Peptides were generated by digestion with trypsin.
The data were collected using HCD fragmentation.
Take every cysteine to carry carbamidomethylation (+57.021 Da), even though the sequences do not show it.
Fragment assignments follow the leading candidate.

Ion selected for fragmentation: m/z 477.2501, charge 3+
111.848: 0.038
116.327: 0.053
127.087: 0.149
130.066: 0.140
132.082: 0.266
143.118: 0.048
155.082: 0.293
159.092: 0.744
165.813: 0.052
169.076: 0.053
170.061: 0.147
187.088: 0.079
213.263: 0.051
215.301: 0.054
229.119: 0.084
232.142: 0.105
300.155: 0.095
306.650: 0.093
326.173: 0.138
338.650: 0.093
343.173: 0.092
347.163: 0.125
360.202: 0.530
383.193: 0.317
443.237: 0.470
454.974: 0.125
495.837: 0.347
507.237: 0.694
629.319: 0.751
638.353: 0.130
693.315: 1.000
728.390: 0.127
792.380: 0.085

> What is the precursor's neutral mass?
From (m/z − 1.00728) × 3 we get 1428.728 Da.

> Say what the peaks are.
  693.315 y5
  629.319 y11-18^2+
  159.092 immonium W
  507.237 y4
  360.202 y3
  443.237 y4-64
  383.193 b4
  155.082 b2
  127.087 a2
  326.173 int PLD
  638.353 b7
  728.390 y6-64
  347.163 y5^2+
  232.142 y2
  300.155 int DLA
  338.650 y5-17^2+
  343.173 y3-17
  792.380 y6
  229.119 int LD

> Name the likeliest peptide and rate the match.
{"GPLDLAAVWM(ox)QGR": "99%"}

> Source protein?
RecQ-mediated genome instability protein 2 (RMI2, Q96E14), residues 51 to 63.

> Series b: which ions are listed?
b2, b4 and b7.